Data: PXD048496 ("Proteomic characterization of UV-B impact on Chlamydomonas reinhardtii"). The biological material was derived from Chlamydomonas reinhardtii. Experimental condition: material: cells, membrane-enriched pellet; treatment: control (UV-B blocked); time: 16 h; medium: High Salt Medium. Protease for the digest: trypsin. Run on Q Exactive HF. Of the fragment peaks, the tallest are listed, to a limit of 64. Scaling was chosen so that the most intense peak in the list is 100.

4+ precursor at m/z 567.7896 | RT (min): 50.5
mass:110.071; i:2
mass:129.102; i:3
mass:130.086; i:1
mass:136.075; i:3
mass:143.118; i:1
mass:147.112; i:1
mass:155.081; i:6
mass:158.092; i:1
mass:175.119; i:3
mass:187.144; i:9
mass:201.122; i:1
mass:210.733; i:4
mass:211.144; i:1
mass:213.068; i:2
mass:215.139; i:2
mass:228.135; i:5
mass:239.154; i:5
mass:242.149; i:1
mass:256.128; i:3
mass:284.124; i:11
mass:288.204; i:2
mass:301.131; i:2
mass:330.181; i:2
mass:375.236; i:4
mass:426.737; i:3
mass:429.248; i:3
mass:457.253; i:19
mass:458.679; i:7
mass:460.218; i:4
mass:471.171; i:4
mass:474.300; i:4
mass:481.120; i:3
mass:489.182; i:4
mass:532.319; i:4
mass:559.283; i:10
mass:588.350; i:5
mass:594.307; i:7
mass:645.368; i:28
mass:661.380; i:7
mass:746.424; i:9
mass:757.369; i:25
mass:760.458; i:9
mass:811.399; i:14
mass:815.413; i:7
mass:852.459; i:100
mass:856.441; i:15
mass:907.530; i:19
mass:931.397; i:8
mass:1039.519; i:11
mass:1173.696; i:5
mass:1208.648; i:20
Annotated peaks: 110.071: imm. H; 136.075: imm. Y; 158.092: y1-NH3; 175.119: y1; 187.144: a2; 215.139: b2; 228.135: internal AVG; 457.253: y4; 594.307: y5; 757.369: y6; 856.441: y7
Suggested sequence: TLAVGC[Carbamidomethyl]HDLGQFIVYHPQGR
Chance of being right: 90%
Also possible: none in contention
Modified residues: carbamidomethylation on C6
Matched intensity: 21%
Bonds covered: 6 of 19
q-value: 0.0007
Taxon: Chlamydomonas reinhardtii
Observed mass: 2267.129 Da
Order not fixed by the main ion series: T1-L2, A3-I13, P17-G19